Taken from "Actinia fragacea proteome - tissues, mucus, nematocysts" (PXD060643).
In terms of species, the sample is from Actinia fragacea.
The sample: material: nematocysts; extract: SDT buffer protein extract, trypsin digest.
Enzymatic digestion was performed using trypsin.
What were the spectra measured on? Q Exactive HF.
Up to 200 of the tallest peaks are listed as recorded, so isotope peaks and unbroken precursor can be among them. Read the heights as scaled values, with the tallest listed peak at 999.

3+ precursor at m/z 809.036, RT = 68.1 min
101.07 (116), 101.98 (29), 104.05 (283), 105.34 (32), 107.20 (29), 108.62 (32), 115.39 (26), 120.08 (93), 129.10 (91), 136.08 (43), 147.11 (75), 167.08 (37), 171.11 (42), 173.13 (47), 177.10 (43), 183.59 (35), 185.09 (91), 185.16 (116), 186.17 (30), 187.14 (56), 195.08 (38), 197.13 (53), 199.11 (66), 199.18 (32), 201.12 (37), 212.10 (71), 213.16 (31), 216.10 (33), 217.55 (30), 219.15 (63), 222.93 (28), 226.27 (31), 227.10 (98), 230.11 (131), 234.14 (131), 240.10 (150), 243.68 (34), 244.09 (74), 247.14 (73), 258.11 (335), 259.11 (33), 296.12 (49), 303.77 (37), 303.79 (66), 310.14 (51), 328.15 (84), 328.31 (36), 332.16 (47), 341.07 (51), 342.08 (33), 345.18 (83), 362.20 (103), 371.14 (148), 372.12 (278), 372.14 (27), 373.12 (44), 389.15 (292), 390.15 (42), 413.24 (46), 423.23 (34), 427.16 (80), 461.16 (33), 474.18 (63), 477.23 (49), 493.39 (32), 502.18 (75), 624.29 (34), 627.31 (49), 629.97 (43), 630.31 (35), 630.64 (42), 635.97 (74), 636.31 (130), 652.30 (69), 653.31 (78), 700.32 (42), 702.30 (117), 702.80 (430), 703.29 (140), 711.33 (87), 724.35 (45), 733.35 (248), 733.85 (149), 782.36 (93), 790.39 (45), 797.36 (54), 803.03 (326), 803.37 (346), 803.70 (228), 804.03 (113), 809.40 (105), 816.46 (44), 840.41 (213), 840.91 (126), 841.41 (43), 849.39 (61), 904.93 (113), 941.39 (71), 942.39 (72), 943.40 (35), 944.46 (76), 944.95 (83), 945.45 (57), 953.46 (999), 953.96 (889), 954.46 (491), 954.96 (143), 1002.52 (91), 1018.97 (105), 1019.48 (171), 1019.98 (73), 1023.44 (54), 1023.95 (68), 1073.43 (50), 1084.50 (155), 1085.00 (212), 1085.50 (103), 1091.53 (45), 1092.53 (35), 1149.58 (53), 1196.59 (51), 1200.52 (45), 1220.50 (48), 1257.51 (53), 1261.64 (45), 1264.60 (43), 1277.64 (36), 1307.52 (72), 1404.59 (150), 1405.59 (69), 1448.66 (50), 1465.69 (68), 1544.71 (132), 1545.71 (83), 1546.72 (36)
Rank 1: QEMMPETLPDRSEVASFDQSK
Probability: 99%
Chemical formula: C101H161N27O38S2
Theoretical neutral mass: 2424.0937 Da
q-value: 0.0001
Protein match: Microtubule-associated protein futsch-like (LOC116298974, A0A6P8ICI1)
Residues: 267-287
Stretches of unproven order: Q1-E2, T7-L8, P9-D10, R11-V14
Ions assigned:
147.11: y1
234.14: y2
362.20: y3
477.23: y4
624.29: y5
711.33: y6
782.36: y7
627.31: y11²⁺
1465.69: y13
733.35: y13²⁺
840.41: y15²⁺
904.93: y16²⁺
953.46: y17²⁺
1018.97: y18²⁺
1084.50: y19²⁺
258.11: b2
389.15: b3
129.10: y1-H2O
345.18: y3-NH3
1448.66: y13-NH3
724.35: y13-H2O²⁺
944.46: y17-H2O²⁺
240.10: b2-H2O
371.14: b3-H2O
372.12: b3-NH3
502.18: b4-H2O
942.39: b8-H2O
849.39: b15-NH3²⁺
1023.44: b18-H2O²⁺
101.07: a1
230.11: a2
803.03: p-H2O³⁺
171.11: internal VA
199.11: internal PE-CO
216.10: internal QS
227.10: internal PE
244.09: internal DQ
310.14: internal PET-H2O
328.15: internal PET
653.31: internal PETLPD
104.05: Imm-M
120.08: Imm-F
259.11: b2+i
372.14: b3-H2O+i
373.12: b3-NH3+i
390.15: b3+i
733.85: y13²⁺+i
803.37: p-H2O³⁺+i
803.70: p-H2O³⁺+2i
804.03: p-H2O³⁺+3i
840.91: y15²⁺+i
841.41: y15²⁺+2i
943.40: b8-H2O+i
944.95: y17-H2O²⁺+i
945.45: y17-H2O²⁺+2i
953.96: y17²⁺+i
954.46: y17²⁺+2i
954.96: y17²⁺+3i
1019.48: y18²⁺+i
1019.98: y18²⁺+2i
1085.00: y19²⁺+i
1085.50: y19²⁺+2i